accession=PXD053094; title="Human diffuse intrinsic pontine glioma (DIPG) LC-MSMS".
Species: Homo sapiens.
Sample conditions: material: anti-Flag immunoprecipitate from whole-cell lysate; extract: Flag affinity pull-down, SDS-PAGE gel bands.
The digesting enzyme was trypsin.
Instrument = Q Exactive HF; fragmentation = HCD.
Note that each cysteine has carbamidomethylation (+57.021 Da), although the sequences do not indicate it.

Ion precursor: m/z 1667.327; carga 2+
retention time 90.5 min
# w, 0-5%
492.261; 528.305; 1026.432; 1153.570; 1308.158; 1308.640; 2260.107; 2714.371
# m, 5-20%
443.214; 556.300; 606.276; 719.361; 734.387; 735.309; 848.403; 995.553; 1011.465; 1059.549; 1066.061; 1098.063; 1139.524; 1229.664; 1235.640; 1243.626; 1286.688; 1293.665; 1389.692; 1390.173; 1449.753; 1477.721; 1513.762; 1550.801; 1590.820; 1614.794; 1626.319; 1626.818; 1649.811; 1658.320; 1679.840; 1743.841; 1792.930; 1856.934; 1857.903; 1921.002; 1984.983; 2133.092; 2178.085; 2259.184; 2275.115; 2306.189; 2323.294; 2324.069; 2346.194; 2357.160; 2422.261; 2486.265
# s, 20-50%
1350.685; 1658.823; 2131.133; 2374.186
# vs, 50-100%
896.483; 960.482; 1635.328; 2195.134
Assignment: LEEALYEYQPLQIETYGPHVPELEM[Oxidation]LGR, 99%
Modified residues: oxidation on M25; Molecular formula: C151H229N35O48S; Matched intensity: 86%; Backbone bonds with an ion: 17 of 27; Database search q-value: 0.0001; Protein match: CDK-activating kinase assembly factor MAT1 (MNAT1, P51948)
Peak annotations:
443.214	b4
492.261	y4
528.305	a5
556.300	b5
719.361	b6
734.387	y6
848.403	b7
896.483	y8-CH4SO
960.482	y8
995.553	y9-CH4SO
1011.465	b8
1059.549	y9
1066.061	y19-CH4SO^2
1098.063	y19^2
1139.524	b9
1153.570	y20-NH3^2
1229.664	y11-CH4SO
1243.626	y21^2
1286.688	y12-CH4SO
1293.665	y11
1308.158	y22^2
1350.685	y12
1389.692	y23^2
1449.753	y13-CH4SO
1477.721	b12
1513.762	y13
1550.801	y14-CH4SO
1590.820	b13
1614.794	y14
1635.328	prec-CH4SO^2
1658.320	prec-H2O^2
1658.823	prec-NH3^2
1679.840	y15-CH4SO
1743.841	y15
1792.930	y16-CH4SO
1856.934	y16
1984.983	y17
2131.133	y19-CH4SO
2178.085	y19-NH3
2195.134	y19
2259.184	y20-CH4SO
2275.115	b19
2357.160	b20-NH3
2374.186	b20
2486.265	y21